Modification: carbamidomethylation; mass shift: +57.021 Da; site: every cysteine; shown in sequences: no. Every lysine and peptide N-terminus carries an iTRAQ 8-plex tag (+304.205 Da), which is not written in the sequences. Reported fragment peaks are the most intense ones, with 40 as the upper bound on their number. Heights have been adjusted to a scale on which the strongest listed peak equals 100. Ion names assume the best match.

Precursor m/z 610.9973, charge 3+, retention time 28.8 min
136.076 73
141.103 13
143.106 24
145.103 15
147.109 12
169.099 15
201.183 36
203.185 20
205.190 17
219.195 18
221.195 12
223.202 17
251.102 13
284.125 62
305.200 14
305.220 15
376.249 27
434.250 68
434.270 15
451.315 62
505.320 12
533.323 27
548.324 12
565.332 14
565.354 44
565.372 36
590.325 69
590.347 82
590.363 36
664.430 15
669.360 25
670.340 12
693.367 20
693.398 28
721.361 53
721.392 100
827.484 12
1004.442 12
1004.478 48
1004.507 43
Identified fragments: 451.315 y1, 565.354 y2, 664.430 y3, 827.484 y4, 434.250 b1, 533.323 b2, 590.347 b3, 721.392 b4, 1004.507 b7, 548.324 y2-NH3, 505.320 a2, 284.125 int(PAD), 136.076 imm Y
Proposed sequence: EVGMPADYVNK (very high)
Modifications: only the fixed ones; Molecular formula: C67[13C]14H131N19[15N]2O24S; Precursor mass error: -5.8 ppm; Explained intensity: 49%; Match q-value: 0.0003; From protein: Cullin-5 (CUL5, G1FQD7); Measured neutral mass: 1829.970 Da; Order not shown by the fragments: P5-D7

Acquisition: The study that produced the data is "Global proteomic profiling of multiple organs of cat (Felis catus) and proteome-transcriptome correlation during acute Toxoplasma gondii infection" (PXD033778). The sample originates from Felis catus. Conditions of this sample: time: 7 days post-infection. Enzyme: trypsin. Spectra were acquired on TripleTOF 5600.